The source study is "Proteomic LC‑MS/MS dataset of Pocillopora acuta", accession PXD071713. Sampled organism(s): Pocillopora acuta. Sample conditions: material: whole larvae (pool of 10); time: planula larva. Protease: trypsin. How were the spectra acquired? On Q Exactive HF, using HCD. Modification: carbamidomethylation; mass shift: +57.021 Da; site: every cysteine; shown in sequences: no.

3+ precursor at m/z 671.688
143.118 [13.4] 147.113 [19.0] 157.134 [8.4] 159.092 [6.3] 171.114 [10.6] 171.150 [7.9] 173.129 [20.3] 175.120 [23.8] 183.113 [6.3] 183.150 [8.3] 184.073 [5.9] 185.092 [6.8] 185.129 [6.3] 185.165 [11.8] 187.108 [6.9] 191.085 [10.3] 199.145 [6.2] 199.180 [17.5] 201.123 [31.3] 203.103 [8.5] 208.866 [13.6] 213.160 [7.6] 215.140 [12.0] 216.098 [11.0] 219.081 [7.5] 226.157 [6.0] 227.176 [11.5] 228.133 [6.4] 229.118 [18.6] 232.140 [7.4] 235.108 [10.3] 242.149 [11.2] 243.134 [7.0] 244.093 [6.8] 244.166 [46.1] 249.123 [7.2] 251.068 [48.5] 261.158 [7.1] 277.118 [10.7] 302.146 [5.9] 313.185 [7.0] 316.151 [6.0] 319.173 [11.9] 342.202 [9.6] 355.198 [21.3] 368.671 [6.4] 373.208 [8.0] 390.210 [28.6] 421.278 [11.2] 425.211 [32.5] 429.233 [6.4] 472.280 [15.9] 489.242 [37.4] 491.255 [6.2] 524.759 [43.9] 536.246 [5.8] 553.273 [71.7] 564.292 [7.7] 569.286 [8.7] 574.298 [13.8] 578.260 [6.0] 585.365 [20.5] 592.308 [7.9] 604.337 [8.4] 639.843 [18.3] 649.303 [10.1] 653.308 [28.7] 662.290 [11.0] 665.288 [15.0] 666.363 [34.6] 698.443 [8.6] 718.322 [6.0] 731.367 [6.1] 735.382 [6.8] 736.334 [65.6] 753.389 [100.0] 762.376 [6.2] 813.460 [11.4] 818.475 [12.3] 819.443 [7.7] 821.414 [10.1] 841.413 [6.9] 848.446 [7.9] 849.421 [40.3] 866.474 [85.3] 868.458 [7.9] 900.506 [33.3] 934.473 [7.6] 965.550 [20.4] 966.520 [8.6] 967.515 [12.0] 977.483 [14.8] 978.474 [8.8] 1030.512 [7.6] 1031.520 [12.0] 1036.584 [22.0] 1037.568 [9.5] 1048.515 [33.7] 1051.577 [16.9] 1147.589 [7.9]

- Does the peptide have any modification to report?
  Yes. On the peptide: oxidation on M4.

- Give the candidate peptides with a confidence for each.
  1. SPAM[Oxidation]YVAIQAVLSLYASGR	fairly high

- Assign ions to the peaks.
  y1 at 175.12, y2 at 232.14, y3 at 319.17, y4 at 390.21, y5 at 553.27, y6 at 666.36, y7 at 753.39, y8 at 866.47, y9 at 965.55, y10 at 1036.58, b2 at 185.09, b7 at 736.33, b8 at 849.42, b9 at 977.48, b10 at 1048.52, b11 at 1147.59, y3-NH3 at 302.15, y5-NH3 at 536.25, y7-H2O at 735.38, b7-H2O at 718.32, b10-H2O at 1030.51, a3 at 228.13, VA-CO internal at 143.12, AI-CO internal at 157.13, VA internal at 171.11, LS-CO internal at 173.13, LS-H2O internal at 183.11, AI internal at 185.13, VL-CO internal at 185.17, AM[Oxidation]-CO internal at 191.09, LS internal at 201.12, VL internal at 213.16, ASG internal at 216.10, AM[Oxidation] internal at 219.08, YA internal at 235.11, IQ internal at 242.15, PAM[Oxidation]YVA internal at 649.30

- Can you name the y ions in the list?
  y1, y2, y3, y4, y5, y6, y7, y8, y9 and y10.

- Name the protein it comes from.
  Actin, cytoplasmic (pdam_00019851, A0A3M6TK64, Pocillopora damicornis), residues 130 to 148; number of other genes with the same peptide: 4.